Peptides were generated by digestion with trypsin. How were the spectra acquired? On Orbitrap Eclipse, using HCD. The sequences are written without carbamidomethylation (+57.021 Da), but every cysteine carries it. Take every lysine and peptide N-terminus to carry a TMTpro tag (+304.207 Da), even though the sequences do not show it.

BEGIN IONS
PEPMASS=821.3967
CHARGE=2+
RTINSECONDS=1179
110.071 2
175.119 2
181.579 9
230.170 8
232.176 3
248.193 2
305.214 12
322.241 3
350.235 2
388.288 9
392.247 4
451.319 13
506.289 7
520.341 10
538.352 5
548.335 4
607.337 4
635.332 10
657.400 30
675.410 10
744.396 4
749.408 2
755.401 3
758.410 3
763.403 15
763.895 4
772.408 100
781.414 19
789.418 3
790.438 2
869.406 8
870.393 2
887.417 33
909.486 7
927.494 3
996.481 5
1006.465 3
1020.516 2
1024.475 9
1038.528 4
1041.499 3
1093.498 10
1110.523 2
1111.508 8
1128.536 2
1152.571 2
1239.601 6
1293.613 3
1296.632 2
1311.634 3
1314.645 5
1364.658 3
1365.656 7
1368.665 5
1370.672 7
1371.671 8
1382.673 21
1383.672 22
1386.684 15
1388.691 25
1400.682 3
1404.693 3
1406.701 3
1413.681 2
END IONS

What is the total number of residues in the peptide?
It has 8 residues.

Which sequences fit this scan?
* SNEHDHS[+79.9663]K (prob. 0.99)

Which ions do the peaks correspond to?
772.408 is precursor-98^2; 887.417 is b5; 657.400 is y3-98; 451.319 is y1; 305.214 is whole tag; 635.332 is b3; 1093.498 is b7-98; 520.341 is y2-98; 1024.475 is b6; 869.406 is b5-18; 909.486 is y5-98; 506.289 is b2; 996.481 is a6; 607.337 is a3; 1038.528 is y6-98; 392.247 is b1; 1006.465 is b6-18; 110.071 is imm(H); 1152.571 is y7-98

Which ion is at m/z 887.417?
The ion b5 gives the peak at m/z 887.417; it corresponds to the first 5 residues (SNEHD), charge 1+.